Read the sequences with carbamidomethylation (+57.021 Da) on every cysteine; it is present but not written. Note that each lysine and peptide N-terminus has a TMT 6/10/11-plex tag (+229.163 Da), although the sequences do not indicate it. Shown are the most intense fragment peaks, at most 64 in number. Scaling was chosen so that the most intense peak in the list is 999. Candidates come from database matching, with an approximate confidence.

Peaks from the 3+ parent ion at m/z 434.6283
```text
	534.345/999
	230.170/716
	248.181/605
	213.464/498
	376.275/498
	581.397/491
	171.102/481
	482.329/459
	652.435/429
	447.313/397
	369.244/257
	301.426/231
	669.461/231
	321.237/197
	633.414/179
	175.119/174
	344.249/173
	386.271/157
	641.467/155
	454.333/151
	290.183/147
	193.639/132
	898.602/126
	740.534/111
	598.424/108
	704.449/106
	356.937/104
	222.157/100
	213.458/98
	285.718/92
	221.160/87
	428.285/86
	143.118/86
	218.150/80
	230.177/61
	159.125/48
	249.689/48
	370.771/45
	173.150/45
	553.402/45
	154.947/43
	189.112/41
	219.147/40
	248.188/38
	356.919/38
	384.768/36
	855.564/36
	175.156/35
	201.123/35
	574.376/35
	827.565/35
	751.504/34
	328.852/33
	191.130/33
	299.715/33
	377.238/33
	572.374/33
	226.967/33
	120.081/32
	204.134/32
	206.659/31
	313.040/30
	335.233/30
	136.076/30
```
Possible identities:
1) RIVAVSAK (almost certain, 99%)
Mods: only the fixed ones | Mass error: +2.6 ppm | Explained intensity: 53% | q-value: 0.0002 | Source protein: Cyclin-dependent kinase 5 activator 1 (Cdk5r1, P61809) | Protein's organism: Mus musculus | Observed mass: 1300.863 Da
Peaks accounted for: b1++ at 193.639; whole tag at 230.170; b3++ at 299.715; b4++ at 335.233; y1+ at 376.275; b5++ at 384.768; b1+ at 386.271; b6++ at 428.285; y2+ at 447.313; b2-NH3+ at 482.329; y3+ at 534.345; b3-NH3+ at 581.397; b3+ at 598.424; y4+ at 633.414; a4+ at 641.467; b4-NH3+ at 652.435; b4+ at 669.461; y5+ at 704.449; b5-NH3+ at 751.504; a6+ at 827.565; b6+ at 855.564

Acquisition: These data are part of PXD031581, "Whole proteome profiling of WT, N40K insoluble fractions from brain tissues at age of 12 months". The sample analysed here came from Mus musculus. Conditions of this sample: run type: fraction series; material: hippocampus; time: 12 months of age; extract: RIPA-insoluble fraction (8 M urea, 2% SDS); tmt mix: wild type and N40K transgenic; fraction: 25. Proteins were digested with trypsin. Spectra were acquired by HCD fragmentation; the instrument was Q Exactive HF.